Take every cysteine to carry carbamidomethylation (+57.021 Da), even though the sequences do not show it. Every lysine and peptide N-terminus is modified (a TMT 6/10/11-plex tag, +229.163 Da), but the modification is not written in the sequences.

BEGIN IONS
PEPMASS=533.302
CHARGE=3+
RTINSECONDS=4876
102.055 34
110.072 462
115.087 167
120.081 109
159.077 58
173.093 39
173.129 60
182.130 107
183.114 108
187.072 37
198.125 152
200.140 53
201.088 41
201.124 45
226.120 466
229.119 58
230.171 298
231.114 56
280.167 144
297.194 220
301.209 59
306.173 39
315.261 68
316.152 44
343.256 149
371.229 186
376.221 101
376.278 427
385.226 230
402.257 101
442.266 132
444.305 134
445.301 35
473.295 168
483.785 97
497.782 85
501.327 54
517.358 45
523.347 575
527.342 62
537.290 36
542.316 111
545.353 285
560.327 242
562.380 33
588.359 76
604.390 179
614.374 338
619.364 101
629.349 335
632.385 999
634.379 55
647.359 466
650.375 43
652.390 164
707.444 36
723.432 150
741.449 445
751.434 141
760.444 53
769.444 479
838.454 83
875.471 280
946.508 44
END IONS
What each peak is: 102.055 (immonium E) | 120.081 (immonium F) | 230.171 (whole tag) | 301.209 (b1) | 316.152 (int SLD) | 376.278 (y1) | 402.257 (b2) | 445.301 (a3) | 473.295 (b3) | 523.347 (y2) | 542.316 (b4-H2O) | 560.327 (b4) | 619.364 (a5) | 629.349 (b5-H2O) | 634.379 (y3-H2O) | 647.359 (b5) | 652.390 (y3) | 723.432 (y4) | 760.444 (b6) | 838.454 (y5) | 875.471 (b7) | 946.508 (b8)
Hits:
  ATASSLDAEFK (very high)
Formula: C65[13C]8H118N14[15N]2O23
Monoisotopic mass: 1596.8765 Da
Cleavages seen: 10 of 10
Precursor neutral mass: 1596.884 Da

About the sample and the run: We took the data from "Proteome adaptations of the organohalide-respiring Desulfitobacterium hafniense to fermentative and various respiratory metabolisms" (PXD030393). Sample species: Desulfitobacterium hafniense DCB-2. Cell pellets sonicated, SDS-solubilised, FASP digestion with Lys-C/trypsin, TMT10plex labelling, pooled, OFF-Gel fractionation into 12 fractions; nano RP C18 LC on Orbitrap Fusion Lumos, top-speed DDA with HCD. Recorded for this sample: strain: DCB-2; material: cells; extract: OFF-Gel peptide fraction; fraction: 02. The digest was prepared with trypsin. Measured on Orbitrap Fusion Lumos (HCD).